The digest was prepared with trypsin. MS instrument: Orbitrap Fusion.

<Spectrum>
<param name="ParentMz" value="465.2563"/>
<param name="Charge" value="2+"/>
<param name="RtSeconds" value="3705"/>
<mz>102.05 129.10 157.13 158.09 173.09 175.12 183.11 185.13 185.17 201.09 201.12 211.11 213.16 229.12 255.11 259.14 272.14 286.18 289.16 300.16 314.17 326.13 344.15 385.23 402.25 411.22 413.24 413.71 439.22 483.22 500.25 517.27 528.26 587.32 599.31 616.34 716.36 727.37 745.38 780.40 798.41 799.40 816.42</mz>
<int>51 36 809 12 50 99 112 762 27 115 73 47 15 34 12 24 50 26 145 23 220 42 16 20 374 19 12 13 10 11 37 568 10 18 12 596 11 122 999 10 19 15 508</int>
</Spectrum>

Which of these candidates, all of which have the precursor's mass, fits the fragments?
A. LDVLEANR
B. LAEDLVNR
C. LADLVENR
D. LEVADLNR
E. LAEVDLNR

Candidate E, LAEVDLNR. Matched fragment ions of the b and y series: 4 for A, 7 for B, 9 for C, 8 for D and 12 for E.

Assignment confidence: 99%
Labelled peaks: y1 = 175.12; y2 = 289.16; y3 = 402.25; y4 = 517.27; y4(2+) = 259.14; y5 = 616.34; y6 = 745.38; y7 = 816.42; b2 = 185.13; b3 = 314.17; b4 = 413.24; b5 = 528.26; y1-NH3 = 158.09; y2-NH3 = 272.14; y4-NH3 = 500.25; y5-NH3 = 599.31; y6-H2O = 727.37; y7-H2O = 798.41; y7-NH3 = 799.40; a2 = 157.13; a3 = 286.18; internal-AE-CO = 173.09; internal-AE = 201.09; internal-EV-CO = 201.12; internal-EV-H2O = 211.11; internal-EV = 229.12; internal-AEV = 300.16; internal-EVD-H2O = 326.13; internal-EVD = 344.15; Imm-E = 102.05